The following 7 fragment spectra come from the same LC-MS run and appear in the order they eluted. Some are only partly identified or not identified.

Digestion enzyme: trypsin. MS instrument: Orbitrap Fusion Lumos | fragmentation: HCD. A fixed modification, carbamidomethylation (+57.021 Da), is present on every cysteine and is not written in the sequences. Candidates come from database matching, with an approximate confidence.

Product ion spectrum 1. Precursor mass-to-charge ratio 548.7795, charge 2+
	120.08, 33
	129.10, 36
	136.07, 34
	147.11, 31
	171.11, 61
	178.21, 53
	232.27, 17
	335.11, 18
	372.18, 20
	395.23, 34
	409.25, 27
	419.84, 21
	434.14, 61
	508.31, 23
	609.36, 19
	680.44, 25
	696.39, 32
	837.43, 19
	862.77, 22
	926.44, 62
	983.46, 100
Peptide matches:
- LGDDSTLTFK, 99%
Measured neutral mass: 1095.544 Da
Order taken from the database: T8-F9
Peak assignments: 147.11 = y1 | 395.23 = y3 | 508.31 = y4 | 609.36 = y5 | 696.39 = y6 | 926.44 = y8 | 983.46 = y9 | 171.11 = b2 | 129.10 = y1-H2O | 120.08 = imm. F

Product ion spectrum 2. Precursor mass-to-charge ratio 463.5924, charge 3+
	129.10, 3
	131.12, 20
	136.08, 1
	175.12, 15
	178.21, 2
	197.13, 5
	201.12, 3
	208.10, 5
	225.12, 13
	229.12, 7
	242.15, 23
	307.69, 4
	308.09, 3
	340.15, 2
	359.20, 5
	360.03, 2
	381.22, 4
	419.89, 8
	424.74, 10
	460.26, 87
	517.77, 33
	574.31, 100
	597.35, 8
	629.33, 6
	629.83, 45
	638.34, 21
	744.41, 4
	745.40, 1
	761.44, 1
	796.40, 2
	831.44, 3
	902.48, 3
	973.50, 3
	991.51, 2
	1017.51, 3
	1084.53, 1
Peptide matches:
- LQLDASFSPVRR, 99%
Measured neutral mass: 1387.755 Da
Order taken from the database: S8-R11
Peak assignments: 175.12 = y1 | 307.69 = y5²⁺ | 761.44 = y6 | 381.22 = y6²⁺ | 424.74 = y7²⁺ | 460.26 = y8²⁺ | 517.77 = y9²⁺ | 574.31 = y10²⁺ | 638.34 = y11²⁺ | 242.15 = b2 | 597.35 = y5-NH3 | 744.41 = y6-NH3 | 831.44 = y7-NH3 | 902.48 = y8-NH3 | 1017.51 = y9-NH3 | 629.33 = y11-H2O²⁺ | 629.83 = y11-NH3²⁺ | 225.12 = b2-NH3 | 197.13 = int PV | 201.12 = int LD-CO | 229.12 = int LD

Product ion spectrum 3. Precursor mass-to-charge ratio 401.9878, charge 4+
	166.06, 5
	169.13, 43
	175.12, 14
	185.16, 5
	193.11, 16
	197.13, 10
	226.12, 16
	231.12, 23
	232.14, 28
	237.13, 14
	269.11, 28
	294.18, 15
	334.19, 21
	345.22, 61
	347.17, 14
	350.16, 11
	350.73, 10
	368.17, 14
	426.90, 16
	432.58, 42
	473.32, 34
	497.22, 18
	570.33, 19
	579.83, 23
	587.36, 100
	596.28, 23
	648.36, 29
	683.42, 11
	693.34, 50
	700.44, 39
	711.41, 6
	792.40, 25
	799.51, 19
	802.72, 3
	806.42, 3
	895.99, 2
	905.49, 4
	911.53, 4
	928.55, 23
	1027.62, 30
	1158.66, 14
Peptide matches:
- RQEHAALVEVILAR, 85%
Measured neutral mass: 1603.922 Da
Order taken from the database: R1-A6, E9-A13
Peak assignments: 175.12 = y1 | 700.44 = y6 | 350.73 = y6²⁺ | 799.51 = y7 | 693.34 = b6 | 347.17 = b6²⁺ | 806.42 = b7 | 905.49 = b8 | 587.36 = y11-H2O²⁺

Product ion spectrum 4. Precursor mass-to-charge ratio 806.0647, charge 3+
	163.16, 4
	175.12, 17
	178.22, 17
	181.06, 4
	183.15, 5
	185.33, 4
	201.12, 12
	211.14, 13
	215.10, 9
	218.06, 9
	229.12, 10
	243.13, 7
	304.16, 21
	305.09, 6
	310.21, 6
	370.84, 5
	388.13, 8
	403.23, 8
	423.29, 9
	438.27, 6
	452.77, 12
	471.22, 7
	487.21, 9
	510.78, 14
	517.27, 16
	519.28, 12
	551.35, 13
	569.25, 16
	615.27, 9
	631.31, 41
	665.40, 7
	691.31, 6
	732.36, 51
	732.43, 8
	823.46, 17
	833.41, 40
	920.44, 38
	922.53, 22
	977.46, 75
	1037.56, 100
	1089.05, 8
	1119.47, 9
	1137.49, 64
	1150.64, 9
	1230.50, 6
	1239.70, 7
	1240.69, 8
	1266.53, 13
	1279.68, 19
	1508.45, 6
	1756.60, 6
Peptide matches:
- IPLVQNGTVDLECGSTTNNVER, 99%
Measured neutral mass: 2415.172 Da
Order taken from the database: I1-P2, L3-V4, G7-T8
Peak assignments: 175.12 = y1 | 304.16 = y2 | 403.23 = y3 | 517.27 = y4 | 631.31 = y5 | 732.36 = y6 | 833.41 = y7 | 920.44 = y8 | 977.46 = y9 | 1137.49 = y10 | 569.25 = y10²⁺ | 1266.53 = y11 | 211.14 = b2 | 423.29 = b4 | 551.35 = b5 | 665.40 = b6 | 823.46 = b8 | 922.53 = b9 | 1037.56 = b10 | 1150.64 = b11 | 1279.68 = b12 | 1119.47 = y10-H2O | 183.15 = a2 | 201.12 = int TV | 215.10 = int VD | 218.06 = int CG | 229.12 = int DL | 243.13 = int LE | 305.09 = int CGS | 310.21 = int PLV | 438.27 = int PLVQ

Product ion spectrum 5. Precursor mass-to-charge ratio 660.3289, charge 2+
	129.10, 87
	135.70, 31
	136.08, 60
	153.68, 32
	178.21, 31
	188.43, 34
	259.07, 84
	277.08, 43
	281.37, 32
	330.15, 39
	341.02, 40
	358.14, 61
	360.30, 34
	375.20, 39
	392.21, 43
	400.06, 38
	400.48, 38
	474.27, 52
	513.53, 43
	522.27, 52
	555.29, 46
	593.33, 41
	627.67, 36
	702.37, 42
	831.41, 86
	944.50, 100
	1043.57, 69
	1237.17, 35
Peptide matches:
- EM(+15.99)VLEDLVAER, 99%
Measured neutral mass: 1318.643 Da
Order taken from the database: E1-M2, D6-L7, A9-R11
Peak assignments: 375.20 = y3 | 474.27 = y4 | 702.37 = y6 | 831.41 = y7 | 944.50 = y8 | 1043.57 = y9 | 277.08 = b2 | 259.07 = b2-H2O | 358.14 = b3-H2O

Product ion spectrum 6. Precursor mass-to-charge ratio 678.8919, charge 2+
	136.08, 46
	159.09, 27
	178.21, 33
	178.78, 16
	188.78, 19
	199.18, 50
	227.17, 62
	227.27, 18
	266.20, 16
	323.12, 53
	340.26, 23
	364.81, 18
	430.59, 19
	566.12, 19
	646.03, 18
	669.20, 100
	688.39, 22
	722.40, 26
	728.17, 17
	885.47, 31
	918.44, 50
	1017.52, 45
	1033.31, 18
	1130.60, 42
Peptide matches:
- ILLVDDESAILR, 90%
Measured neutral mass: 1355.769 Da
Order taken from the database: E7-R12
Peak assignments: 688.39 = y6 | 918.44 = y8 | 1017.52 = y9 | 1130.60 = y10 | 227.17 = b2 | 340.26 = b3 | 199.18 = a2

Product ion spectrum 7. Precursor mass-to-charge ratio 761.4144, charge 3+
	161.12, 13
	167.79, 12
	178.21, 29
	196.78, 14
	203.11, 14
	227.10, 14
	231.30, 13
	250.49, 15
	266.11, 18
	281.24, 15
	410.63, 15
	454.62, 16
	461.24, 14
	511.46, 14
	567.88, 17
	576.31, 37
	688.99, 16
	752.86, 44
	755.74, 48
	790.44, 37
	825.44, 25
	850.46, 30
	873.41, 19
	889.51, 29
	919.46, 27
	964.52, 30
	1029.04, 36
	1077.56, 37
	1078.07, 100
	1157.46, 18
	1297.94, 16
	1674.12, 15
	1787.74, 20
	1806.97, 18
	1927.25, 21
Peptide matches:
- KPELDAMLVAQSVAQQLERR, 60%
Measured neutral mass: 2281.221 Da
Peak assignments: 850.46 = y15²⁺ | 964.52 = y17²⁺ | 1029.04 = y18²⁺ | 1077.56 = y19²⁺ | 755.74 = precursor-NH3³⁺